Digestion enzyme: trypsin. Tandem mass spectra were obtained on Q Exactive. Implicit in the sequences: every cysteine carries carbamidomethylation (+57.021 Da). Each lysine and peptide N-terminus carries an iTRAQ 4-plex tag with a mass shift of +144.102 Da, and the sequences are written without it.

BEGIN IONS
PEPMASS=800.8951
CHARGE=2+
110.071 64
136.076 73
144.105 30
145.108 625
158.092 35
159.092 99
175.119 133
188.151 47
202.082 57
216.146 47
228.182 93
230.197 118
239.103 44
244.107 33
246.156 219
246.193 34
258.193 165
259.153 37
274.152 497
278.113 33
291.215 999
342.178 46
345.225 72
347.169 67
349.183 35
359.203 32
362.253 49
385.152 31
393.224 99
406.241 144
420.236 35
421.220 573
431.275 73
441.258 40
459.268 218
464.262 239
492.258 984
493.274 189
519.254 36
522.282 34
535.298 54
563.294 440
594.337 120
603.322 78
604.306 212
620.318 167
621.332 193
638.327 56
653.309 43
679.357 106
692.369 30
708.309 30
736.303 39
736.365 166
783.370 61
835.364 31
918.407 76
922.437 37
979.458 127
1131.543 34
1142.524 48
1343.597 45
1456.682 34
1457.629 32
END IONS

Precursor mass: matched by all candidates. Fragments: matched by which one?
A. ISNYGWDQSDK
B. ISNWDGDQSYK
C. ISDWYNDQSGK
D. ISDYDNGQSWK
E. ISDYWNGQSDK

Select A (ISNYGWDQSDK). Matches among the b and y ions: 13 for A, 7 for B, 4 for C, 4 for D and 7 for E.

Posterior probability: 99%
Identified fragments: 291.215 y1, 406.241 y2, 493.274 y3, 621.332 y4, 736.365 y5, 922.437 y6, 979.458 y7, 1142.524 y8, 1343.597 y10, 258.193 b1, 345.225 b2, 459.268 b3, 679.357 b5, 603.322 y4-18, 604.306 y4-17, 441.258 b3-18, 230.197 a1, 431.275 a3, 136.076 immonium Y, 159.092 immonium W, 145.108 intact tag